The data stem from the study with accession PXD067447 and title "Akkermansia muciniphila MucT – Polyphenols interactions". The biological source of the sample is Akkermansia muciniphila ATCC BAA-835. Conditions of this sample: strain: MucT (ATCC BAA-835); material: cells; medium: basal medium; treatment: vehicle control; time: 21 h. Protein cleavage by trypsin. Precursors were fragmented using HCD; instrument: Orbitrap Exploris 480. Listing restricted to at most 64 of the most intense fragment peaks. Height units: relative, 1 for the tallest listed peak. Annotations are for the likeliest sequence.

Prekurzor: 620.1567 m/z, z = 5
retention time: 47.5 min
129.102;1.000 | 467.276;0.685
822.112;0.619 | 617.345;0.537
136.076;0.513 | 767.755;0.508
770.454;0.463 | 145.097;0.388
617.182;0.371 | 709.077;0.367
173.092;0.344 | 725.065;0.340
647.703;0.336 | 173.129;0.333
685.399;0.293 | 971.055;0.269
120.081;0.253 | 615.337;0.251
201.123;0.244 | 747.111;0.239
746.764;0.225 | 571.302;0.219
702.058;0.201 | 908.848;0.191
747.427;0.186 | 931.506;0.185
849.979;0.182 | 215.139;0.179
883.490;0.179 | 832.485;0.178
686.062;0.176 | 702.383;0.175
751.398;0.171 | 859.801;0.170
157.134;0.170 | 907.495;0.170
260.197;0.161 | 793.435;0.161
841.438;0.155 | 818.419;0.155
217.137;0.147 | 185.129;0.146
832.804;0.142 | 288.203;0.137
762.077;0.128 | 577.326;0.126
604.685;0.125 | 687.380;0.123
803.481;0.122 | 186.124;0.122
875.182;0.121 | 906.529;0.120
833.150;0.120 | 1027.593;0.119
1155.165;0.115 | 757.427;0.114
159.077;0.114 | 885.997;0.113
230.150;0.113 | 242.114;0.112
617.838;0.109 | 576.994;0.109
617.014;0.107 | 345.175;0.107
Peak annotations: 145.097 [a2], 173.092 [b2], 242.114 [b3-H2O], 647.703 [y18^3], 685.399 [y19^3], 709.077 [y20^3], 746.764 [y21^3], 770.454 [y22^3], 803.481 [y23^3], 818.419 [y7], 832.485 [y24^3], 841.438 [b10-H2O], 875.182 [y26^3], 885.997 [y16^2], 908.848 [y27^3], 931.506 [y8], 971.055 [y18^2], 1027.593 [y19^2], 1155.165 [y22^2]
Possible peptides:
* TASITGASVALAIAVNKLVAEGKLAESPMKR (prob. 90%)
Modified residues: none; Monoisotopic mass: 3095.7377 Da; Precursor error: +3.1 ppm; Backbone bonds with an ion: 13 of 30; Organism: Akkermansia muciniphila; Neutral mass: 3095.747 Da